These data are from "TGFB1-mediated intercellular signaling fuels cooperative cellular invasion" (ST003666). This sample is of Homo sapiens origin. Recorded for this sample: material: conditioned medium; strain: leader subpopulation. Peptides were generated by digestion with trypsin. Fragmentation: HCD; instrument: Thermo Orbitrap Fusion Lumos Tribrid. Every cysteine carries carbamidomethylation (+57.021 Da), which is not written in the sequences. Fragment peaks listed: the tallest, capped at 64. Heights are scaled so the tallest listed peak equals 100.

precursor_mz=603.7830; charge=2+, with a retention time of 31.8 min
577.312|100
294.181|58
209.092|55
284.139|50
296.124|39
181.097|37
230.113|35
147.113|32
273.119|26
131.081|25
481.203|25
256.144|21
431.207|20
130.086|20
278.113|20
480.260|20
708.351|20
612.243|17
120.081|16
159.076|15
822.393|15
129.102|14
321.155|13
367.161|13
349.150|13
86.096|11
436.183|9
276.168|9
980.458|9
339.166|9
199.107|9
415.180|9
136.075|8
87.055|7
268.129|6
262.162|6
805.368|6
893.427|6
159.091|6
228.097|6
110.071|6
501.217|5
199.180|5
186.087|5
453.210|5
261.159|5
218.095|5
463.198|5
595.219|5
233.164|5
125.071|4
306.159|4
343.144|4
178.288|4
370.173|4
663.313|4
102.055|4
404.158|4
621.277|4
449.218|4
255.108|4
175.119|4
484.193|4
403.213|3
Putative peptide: EPSANMPWFK - 0.99
Modifications: none
Formula: C56H79N13O15S
Monoisotopic mass: 1205.5539 Da
Error: -2.1 ppm
Share of listed intensity explained: 73%
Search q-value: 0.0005
Peptide ends: one end was not made by the enzyme
Residues whose order the peaks leave open: E1-P2
Interpreted peaks:
m/z 87.055: Imm-N
m/z 102.055: a1
m/z 120.081: Imm-F
m/z 129.102: y1-H2O
m/z 130.086: y1-NH3
m/z 131.081: SA-CO internal
m/z 147.113: y1
m/z 159.076: SA internal
m/z 159.091: Imm-W
m/z 186.087: AN internal
m/z 199.107: a2
m/z 209.092: b2-H2O
m/z 255.108: SAN-H2O internal
m/z 256.144: PW-CO internal
m/z 273.119: SAN internal
m/z 276.168: y2-H2O
m/z 284.139: PW internal
m/z 294.181: y2
m/z 296.124: b3-H2O
m/z 343.144: NMP internal
m/z 367.161: b4-H2O
m/z 370.173: PSAN internal
m/z 404.158: SANM internal
m/z 415.180: MPW internal
m/z 431.207: PWF internal
m/z 480.260: y3
m/z 481.203: b5-H2O
m/z 577.312: y4
m/z 612.243: b6-H2O
m/z 708.351: y5
m/z 805.368: y6-NH3
m/z 822.393: y6
m/z 893.427: y7
m/z 980.458: y8